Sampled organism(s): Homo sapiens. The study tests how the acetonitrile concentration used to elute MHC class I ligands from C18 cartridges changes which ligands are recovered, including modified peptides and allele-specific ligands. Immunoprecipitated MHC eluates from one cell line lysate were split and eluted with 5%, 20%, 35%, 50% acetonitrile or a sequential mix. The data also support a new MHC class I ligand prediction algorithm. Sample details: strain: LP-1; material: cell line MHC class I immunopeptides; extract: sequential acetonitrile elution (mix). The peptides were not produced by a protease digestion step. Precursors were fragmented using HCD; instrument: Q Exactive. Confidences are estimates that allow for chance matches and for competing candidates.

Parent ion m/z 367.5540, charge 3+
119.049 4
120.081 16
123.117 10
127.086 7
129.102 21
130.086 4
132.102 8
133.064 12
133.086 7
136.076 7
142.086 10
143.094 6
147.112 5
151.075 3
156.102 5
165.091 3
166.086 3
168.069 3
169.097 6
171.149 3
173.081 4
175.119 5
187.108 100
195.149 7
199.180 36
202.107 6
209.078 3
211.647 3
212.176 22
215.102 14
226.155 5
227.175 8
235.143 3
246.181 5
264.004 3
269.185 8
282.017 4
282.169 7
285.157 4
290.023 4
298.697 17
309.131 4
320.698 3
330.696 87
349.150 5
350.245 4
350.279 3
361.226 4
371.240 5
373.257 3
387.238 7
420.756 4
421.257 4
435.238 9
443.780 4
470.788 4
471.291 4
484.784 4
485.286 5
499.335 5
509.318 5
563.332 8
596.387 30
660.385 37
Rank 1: DVLIPKIM(ox)R, probability 99%
Intensity explained: 58%
Bond coverage: 6 of 8
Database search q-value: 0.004
Protein match: COX assembly mitochondrial protein homolog (CMC1, Q7Z7K0)
Organism: Homo sapiens
Order not shown by the fragments: D1-V2, I7-M8
Peaks accounted for:
119.049 4 unassigned
120.081 16 unassigned
123.117 10 unassigned
127.086 7 unassigned
129.102 21 unassigned
130.086 4 unassigned
132.102 8 unassigned
133.064 12 unassigned
133.086 7 unassigned
136.076 7 unassigned
142.086 10 unassigned
143.094 6 unassigned
147.112 5 unassigned
151.075 3 unassigned
156.102 5 unassigned
165.091 3 unassigned
166.086 3 unassigned
168.069 3 unassigned
169.097 6 unassigned
171.149 3 unassigned
173.081 4 unassigned
175.119 5 y1
187.108 100 a2
195.149 7 unassigned
199.180 36 int(LI-CO)
202.107 6 unassigned
209.078 3 unassigned
211.647 3 unassigned
212.176 22 unassigned
215.102 14 b2
226.155 5 int(PK)
227.175 8 int(LI)
235.143 3 unassigned
246.181 5 unassigned
264.004 3 unassigned
269.185 8 unassigned
282.017 4 unassigned
282.169 7 y4 2+
285.157 4 unassigned
290.023 4 unassigned
298.697 17 y5-CH4SO 2+
309.131 4 unassigned
320.698 3 unassigned
330.696 87 y5 2+
349.150 5 unassigned
350.245 4 unassigned
350.279 3 unassigned
361.226 4 unassigned
371.240 5 y3-CH4SO
373.257 3 unassigned
387.238 7 y6 2+
420.756 4 unassigned
421.257 4 unassigned
435.238 9 y3
443.780 4 y7 2+
470.788 4 unassigned
471.291 4 unassigned
484.784 4 unassigned
485.286 5 unassigned
499.335 5 y4-CH4SO
509.318 5 unassigned
563.332 8 y4
596.387 30 y5-CH4SO
660.385 37 y5